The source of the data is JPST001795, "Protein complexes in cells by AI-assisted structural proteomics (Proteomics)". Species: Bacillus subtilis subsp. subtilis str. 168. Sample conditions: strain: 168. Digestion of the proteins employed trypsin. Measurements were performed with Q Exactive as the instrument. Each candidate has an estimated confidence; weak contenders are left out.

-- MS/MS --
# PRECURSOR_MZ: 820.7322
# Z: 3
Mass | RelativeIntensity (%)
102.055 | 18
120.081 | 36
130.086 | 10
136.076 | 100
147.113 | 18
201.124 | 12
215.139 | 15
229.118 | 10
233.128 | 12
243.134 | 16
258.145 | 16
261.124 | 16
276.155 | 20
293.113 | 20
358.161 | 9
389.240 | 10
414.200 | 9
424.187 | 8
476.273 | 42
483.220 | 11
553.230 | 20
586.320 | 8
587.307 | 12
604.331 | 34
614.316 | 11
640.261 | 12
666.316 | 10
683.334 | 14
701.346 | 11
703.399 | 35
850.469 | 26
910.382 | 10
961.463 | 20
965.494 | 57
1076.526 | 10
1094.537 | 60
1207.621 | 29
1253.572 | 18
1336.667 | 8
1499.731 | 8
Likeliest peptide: LDGQSLSPYYELEDFVQSLEK (near certain)
PTMs: none
Share of listed intensity explained: 97%
Backbone bonds with an ion: 16 of 20
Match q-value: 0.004
Organism: Bacillus subtilis
Observed mass: 2459.175 Da
Order not fixed by the main ion series: L1-D2, G3-Q4, S5-L6, P8-Y9
Matched peaks:
m/z 147.113: y1 +K
m/z 276.155: y2 +E
m/z 389.240: y3 +L
m/z 476.273: y4 +S
m/z 604.331: y5 +Q
m/z 703.399: y6 +V
m/z 850.469: y7 +F
m/z 965.494: y8 +D
m/z 1094.537: y9 +E
m/z 1207.621: y10 +L
m/z 1336.667: y11 +E
m/z 1499.731: y12 +Y
m/z 229.118: b2 +LD
m/z 414.200: b4 +GQ
m/z 614.316: b6 +SL
m/z 701.346: b7 +S
m/z 961.463: b9 +PY
m/z 1253.572: b11 +YE
m/z 130.086: y1-NH3
m/z 586.320: y5-H2O
m/z 587.307: y5-NH3
m/z 1076.526: y9-H2O
m/z 483.220: b5-H2O
m/z 683.334: b7-H2O
m/z 201.124: a2
m/z 258.145: a3
m/z 215.139: int EL-CO
m/z 233.128: int PY-CO
m/z 243.134: int EL
m/z 261.124: int PY
m/z 293.113: int YE
m/z 358.161: int LED
m/z 424.187: int PYY
m/z 553.230: int PYYE
m/z 666.316: int PYYEL
m/z 102.055: immonium E
m/z 120.081: immonium F
m/z 136.076: immonium Y